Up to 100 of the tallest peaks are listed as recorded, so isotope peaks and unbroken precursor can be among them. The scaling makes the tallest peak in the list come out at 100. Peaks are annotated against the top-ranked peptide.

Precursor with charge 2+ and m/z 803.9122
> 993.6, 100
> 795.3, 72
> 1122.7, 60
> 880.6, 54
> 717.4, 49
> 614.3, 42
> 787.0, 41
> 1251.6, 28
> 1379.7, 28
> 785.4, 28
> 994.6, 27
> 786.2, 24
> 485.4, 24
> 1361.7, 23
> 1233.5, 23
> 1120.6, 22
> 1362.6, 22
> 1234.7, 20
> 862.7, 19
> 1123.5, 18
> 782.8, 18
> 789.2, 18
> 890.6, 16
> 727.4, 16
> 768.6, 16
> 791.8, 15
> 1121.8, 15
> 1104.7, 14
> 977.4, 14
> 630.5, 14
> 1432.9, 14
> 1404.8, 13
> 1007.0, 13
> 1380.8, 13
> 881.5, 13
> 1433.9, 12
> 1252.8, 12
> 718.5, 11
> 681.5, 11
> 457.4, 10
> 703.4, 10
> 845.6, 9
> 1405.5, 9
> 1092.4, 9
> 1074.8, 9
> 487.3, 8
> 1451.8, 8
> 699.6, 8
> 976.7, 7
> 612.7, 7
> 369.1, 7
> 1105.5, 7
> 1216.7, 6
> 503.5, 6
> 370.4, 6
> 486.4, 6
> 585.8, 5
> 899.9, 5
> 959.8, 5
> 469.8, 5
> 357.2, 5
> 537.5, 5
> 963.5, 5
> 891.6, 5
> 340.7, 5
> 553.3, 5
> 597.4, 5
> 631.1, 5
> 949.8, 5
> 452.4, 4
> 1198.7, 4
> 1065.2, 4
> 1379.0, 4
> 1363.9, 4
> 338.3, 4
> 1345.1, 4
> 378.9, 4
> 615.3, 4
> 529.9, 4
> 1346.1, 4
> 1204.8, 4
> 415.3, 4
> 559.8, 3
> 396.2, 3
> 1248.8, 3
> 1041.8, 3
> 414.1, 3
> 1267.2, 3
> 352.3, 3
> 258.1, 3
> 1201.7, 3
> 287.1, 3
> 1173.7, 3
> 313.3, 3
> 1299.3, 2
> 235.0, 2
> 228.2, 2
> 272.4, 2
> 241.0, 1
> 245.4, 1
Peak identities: 487.3 y4, 630.5 y5, 717.4 y6, 880.6 y7, 993.6 y8, 1122.7 y9, 1251.6 y10, 1379.7 y11, 768.6 y12++, 485.4 b4, 614.3 b5, 727.4 b6, 890.6 b7, 977.4 b8, 1120.6 b9, 1361.7 b11, 357.2 y3-NH3, 1104.7 y9-H2O, 338.3 b3-H2O, 597.4 b5-NH3, 1216.7 b10-NH3, 1404.8 a12, 681.5 b11++ or y11-H2O++, 795.3 prec-H2O++, 486.4 b4 isotope, 615.3 b5 isotope, 718.5 y6 isotope, 881.5 y7 isotope, 891.6 b7 isotope, 994.6 y8 isotope, 1121.8 b9 isotope, 1380.8 y11 isotope
Interpretation: ARQEELYSE(me)LQAR
ID confidence: strong, 90%
Modified residues: methylation on E9
Chemical formula: C68H111N21O24
Error: -0.8 ppm
Explained intensity: 57%
Bonds covered: 10 of 12
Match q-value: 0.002
Protein match: Plectin (PLEC, Q15149)
Protein positions: 3356-3368
Species: Homo sapiens
Order not fixed by the main ion series: L10-Q11, A12-R13

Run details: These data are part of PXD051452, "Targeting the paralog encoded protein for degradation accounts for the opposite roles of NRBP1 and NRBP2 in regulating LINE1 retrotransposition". The sample derives from Homo sapiens. The sample was digested using trypsin. Fragment m/z values are accurate only to about 0.5.